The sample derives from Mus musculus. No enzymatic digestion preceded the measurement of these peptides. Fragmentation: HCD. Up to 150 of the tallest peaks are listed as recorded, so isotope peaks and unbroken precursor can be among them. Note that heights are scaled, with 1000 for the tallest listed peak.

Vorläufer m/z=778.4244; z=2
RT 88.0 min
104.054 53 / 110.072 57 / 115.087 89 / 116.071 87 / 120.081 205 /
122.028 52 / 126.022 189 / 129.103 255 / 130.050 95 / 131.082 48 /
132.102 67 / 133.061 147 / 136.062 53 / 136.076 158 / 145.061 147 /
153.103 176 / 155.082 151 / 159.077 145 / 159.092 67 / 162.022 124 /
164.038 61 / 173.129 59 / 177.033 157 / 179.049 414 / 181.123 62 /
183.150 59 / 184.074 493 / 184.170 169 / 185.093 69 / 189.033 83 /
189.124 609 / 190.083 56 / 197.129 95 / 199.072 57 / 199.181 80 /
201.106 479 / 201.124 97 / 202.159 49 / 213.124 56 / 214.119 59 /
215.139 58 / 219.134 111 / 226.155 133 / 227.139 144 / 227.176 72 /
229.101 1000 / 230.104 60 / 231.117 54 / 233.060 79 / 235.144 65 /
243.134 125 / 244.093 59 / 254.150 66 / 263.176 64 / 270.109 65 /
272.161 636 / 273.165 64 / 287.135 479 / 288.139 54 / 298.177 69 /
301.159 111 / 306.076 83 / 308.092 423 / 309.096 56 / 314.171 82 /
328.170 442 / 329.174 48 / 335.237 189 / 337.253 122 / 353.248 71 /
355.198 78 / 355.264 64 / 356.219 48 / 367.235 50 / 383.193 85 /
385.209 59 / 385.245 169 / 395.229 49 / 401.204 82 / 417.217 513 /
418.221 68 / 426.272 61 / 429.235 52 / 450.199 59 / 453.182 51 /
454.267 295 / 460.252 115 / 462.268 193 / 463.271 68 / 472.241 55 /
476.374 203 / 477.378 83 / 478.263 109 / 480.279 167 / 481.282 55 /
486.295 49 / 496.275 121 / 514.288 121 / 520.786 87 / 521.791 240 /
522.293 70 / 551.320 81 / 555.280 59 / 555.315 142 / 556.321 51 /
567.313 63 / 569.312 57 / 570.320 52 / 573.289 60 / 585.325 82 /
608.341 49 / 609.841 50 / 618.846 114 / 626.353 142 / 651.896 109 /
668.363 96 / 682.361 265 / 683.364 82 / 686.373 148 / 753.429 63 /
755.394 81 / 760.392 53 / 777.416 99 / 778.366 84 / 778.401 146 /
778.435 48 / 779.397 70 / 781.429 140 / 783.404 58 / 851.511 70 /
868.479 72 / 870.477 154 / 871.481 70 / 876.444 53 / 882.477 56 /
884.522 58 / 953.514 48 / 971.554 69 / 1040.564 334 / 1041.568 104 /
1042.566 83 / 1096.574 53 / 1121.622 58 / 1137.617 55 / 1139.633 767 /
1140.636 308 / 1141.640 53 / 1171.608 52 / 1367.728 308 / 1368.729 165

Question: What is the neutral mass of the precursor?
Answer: 1554.834 Da, the result of (m/z minus 1.00728) times 2.

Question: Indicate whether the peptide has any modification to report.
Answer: Negative.

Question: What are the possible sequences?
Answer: SAILEATPKEVPMVA (0.99)

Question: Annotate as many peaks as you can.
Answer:
104.054: imm M
131.082: a2
159.077: b2
189.124: y2
254.150: b3-H2O
272.161: b3
273.165: b3 M+1
314.171: internal LEA
328.170: internal VPM
329.174: internal VPM M+1
355.198: internal PKE
356.219: internal ILE
367.235: b4-H2O
385.245: b4
417.217: y4
418.221: y4 M+1
454.267: internal PKEV
486.295: a5
496.275: b5-H2O
514.288: b5
520.786: b10^2
551.320: internal PKEVP
567.313: b6-H2O
585.325: b6
609.841: b12-H2O^2
618.846: b12^2
668.363: b7-H2O
682.361: internal PKEVPM
683.364: internal PKEVPM M+1
686.373: b7
870.477: y8
871.481: y8 M+1
953.514: y9-H2O
1040.564: b10
1041.568: b10 M+1
1042.566: b10 M+2
1121.622: b11-H2O
1139.633: b11
1140.636: b11 M+1
1141.640: b11 M+2
1171.608: y11
1367.728: b13
1368.729: b13 M+1